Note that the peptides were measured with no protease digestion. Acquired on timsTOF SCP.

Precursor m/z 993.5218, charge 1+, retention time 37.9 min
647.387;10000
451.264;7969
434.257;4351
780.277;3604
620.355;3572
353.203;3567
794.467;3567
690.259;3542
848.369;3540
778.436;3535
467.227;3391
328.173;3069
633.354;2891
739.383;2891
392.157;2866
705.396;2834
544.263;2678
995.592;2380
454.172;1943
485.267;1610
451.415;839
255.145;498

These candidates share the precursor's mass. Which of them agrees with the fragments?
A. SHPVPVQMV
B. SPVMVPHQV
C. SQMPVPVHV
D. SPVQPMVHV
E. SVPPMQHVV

Option: C; peptide: SQMPVPVHV.

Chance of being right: 98%
Peak assignments: 255.145 is y2, 328.173 is internal MPV, 451.264 is y4, 647.387 is y6, 739.383 is b7, 778.436 is y7